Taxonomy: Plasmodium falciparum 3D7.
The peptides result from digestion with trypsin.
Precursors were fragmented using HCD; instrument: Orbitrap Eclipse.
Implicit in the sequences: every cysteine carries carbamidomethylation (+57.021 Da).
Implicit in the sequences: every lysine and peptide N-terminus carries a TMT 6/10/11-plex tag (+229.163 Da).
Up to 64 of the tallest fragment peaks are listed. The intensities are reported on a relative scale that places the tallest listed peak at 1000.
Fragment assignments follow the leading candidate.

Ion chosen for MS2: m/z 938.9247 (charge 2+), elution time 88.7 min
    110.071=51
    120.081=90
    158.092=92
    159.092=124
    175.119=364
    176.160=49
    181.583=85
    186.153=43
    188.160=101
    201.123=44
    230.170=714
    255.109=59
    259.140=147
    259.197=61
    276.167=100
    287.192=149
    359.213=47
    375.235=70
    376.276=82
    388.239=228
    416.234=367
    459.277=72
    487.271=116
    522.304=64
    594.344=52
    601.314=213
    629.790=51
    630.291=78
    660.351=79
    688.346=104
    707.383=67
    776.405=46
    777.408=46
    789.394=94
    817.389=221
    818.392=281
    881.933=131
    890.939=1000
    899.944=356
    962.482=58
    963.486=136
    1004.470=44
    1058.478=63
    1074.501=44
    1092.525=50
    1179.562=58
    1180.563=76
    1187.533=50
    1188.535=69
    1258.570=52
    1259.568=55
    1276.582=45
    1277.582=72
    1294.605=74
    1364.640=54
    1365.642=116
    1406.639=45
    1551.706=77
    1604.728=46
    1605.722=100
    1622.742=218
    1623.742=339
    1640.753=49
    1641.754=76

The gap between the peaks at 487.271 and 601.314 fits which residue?
The residue mass of asparagine (N) is 114.043, which matches the gap of 114.043.

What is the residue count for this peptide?
It contains 14 residues.

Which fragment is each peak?
y1 +R (175.119), y2 +T (276.167), y3 +V (375.235), y4 +F (522.304), y6 +NA (707.383), b1 +G (287.192), b2 +E (416.234), b3 +A (487.271), b4 +N (601.314), b5 +S (688.346), b6 +E (817.389), y1-17 (158.092), y2-17 (259.140), y7-98 (776.405), y8-98 (962.482), a1 (259.197), a2 (388.239), a3 (459.277), a5 (660.351), a6 (789.394), Imm-F (120.081), Imm-W (159.092), cleaved tag (230.170), y7-98 isotope (777.408)

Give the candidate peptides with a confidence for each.
GEANSEWS[Phospho]NAFVTR
How sure: high
Runners-up: nothing close

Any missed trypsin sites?
Zero.

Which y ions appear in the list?
y1, y2, y3, y4 and y6.

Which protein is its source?
Photosensitized INA-labeled protein PHIL1 (PF3D7_0109000, Q8I253), residues 169 to 182.

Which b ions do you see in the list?
b1, b2, b3, b4, b5 and b6.